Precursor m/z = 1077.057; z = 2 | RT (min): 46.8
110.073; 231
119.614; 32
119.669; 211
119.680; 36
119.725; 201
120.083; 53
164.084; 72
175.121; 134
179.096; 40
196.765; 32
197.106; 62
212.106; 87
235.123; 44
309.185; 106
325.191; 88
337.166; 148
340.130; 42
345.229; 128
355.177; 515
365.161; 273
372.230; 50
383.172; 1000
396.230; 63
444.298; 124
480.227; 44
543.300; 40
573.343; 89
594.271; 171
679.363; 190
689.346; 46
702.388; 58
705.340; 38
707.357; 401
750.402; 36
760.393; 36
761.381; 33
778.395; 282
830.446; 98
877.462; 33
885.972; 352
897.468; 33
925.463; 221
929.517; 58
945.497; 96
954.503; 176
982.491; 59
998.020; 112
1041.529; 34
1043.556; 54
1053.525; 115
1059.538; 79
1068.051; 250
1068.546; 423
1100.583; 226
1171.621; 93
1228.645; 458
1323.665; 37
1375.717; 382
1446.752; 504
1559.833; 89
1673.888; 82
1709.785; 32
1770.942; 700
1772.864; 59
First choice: ASSHPNIAFGAGNVQEEVGLR
P(correct): 0.99
Alternatives: none
Mods: none
Calculated mass: 2152.0661 Da
Matched intensity: 87%
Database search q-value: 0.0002
Precursor neutral mass: 2152.099 Da
Order taken from the database: G19-L20
Matched peaks: y(1) 175.121; y(3) 345.229; y(4) 444.298; y(5) 573.343; y(6) 702.388; y(7) 830.446; y(8) 929.517; y(9) 1043.556; y(10) 1100.583; y(11) 1171.621; y(12) 1228.645; y(13) 1375.717; y(14) 1446.752; y(15) 1559.833; y(16) 1673.888; y(17) 1770.942; y(17)++ 885.972; y(18)++ 954.503; y(19)++ 998.020; y(20)++ 1041.529; b(4) 383.172; b(5) 480.227; b(6) 594.271; b(7) 707.357; b(8) 778.395; b(9) 925.463; b(10) 982.491; b(11) 1053.525; b(14) 1323.665; y(17)-NH3++ 877.462; y(18)-H2O++ 945.497; b(4)-H2O 365.161; b(7)-H2O 689.346; a(4) 355.177; a(7) 679.363; a(8) 750.402; a(9) 897.468; parent-H2O++ 1068.051; parent-NH3++ 1068.546; internal PN 212.106; internal HP 235.123; internal PNI 325.191; internal PNIA 396.230; internal PNIAF 543.300; imm. H 110.073; imm. F 120.083

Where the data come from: Digested with trypsin. Fragmentation: HCD; instrument: Q Exactive HF-X.